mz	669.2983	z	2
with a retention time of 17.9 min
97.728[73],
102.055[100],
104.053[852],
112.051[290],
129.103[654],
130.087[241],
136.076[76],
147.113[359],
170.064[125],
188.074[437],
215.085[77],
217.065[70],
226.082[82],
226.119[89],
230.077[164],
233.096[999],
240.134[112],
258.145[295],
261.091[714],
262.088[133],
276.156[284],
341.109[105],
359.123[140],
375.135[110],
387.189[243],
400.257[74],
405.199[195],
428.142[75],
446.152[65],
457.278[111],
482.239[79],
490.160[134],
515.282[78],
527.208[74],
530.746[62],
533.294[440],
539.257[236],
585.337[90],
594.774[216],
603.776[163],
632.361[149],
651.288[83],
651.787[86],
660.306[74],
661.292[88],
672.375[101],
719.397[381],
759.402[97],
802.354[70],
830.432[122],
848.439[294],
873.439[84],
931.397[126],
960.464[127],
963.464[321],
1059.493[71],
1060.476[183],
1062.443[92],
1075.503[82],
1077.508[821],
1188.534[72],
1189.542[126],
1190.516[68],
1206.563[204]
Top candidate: MENDESVKEEK, 0.99
Mods: none; Theoretical neutral mass: 1336.5817 Da; Bond coverage: 10 of 10; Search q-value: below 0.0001; Order not fixed by the main ion series: none
Marked peaks: 102.055 = Imm-E, 104.053 = Imm-M, 129.103 = y1-H2O, 130.087 = y1-NH3, 147.113 = y1, 230.077 = internal ND, 233.096 = a2, 258.145 = y2-H2O, 261.091 = b2, 276.156 = y2, 341.109 = internal END-H2O, 359.123 = internal END, 375.135 = b3, 387.189 = y3-H2O, 405.199 = y3, 446.152 = internal NDES, 482.239 = y8++, 490.160 = b4, 515.282 = y4-H2O, 530.746 = y9-NH3++, 533.294 = y4, 539.257 = y9++, 594.774 = y10-H2O++, 603.776 = y10++, 632.361 = y5, 719.397 = y6, 830.432 = y7-H2O, 848.439 = y7, 963.464 = y8, 1059.493 = y9-H2O, 1060.476 = y9-NH3, 1062.443 = b9, 1077.508 = y9, 1188.534 = y10-H2O

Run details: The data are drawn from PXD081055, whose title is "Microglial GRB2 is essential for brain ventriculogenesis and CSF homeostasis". The sample derives from Mus musculus. Proteins were proteolysed with trypsin. The instrument was Q Exactive Plus, and the fragmentation method was HCD.